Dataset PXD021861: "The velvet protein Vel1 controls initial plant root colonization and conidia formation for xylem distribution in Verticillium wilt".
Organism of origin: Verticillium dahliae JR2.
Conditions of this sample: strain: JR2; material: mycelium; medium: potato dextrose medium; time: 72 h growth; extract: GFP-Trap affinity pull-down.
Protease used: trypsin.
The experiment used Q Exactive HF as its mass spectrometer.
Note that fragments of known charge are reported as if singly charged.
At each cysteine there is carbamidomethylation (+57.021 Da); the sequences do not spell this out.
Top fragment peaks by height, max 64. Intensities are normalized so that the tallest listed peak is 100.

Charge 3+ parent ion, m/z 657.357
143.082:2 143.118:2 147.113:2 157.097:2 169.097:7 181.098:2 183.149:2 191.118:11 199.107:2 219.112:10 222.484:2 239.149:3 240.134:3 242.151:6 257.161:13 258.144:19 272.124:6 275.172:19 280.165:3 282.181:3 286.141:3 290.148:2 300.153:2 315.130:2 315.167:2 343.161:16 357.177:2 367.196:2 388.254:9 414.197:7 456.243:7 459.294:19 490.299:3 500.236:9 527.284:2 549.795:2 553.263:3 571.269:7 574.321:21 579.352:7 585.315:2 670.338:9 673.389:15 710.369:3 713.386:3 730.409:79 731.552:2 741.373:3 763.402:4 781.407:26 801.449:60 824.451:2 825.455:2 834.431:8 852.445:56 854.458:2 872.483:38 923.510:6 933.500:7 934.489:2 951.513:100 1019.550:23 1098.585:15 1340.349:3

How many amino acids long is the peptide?
Residues: 20.

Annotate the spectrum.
{"b10": 951.51, "y7": 730.41, "y8": 801.45, "b9": 852.45, "y9": 872.48, "b8": 781.41, "y10": 1019.55, "y5": 574.32, "y2-17": 258.14, "y2": 275.17, "y4": 459.29, "AGVD internal": 343.16, "y6": 673.39, "b11": 1098.59, "y2-18": 257.16, "FA-28 internal": 191.12, "FA internal": 219.11, "y3": 388.25, "PTVSD internal": 500.24, "b9-18": 834.43, "PTVSDA internal": 571.27, "b2": 169.10, "b6": 579.35, "b10-18": 933.50, "IQ internal": 242.15, "GVD internal": 272.12, "b8-18": 763.40, "b3": 282.18, "DAV internal": 286.14, "y7-17": 713.39, "y1": 147.11, "a9+i": 825.46, "FAA internal": 290.15, "a9": 824.45, "AA internal": 143.08, "DAI internal": 300.15, "GV internal": 157.10, "PT-18 internal": 181.10, "PT internal": 199.11}

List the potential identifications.
* APLPTVSDAVFAAGVDAIQK	0.99

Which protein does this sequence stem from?
Dihydrodipicolinate synthase (BJF96_g5833, A0AA44WG69), residues 283 to 302 (not unique: other genes encoding it, 1).

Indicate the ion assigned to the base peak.
The ion at m/z 951.513 is b10, corresponding to the first 10 residues (APLPTVSDAV), charge 1+.

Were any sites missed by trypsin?
None were missed.

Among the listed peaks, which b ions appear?
b2, b3, b6, b8, b9, b10 and b11.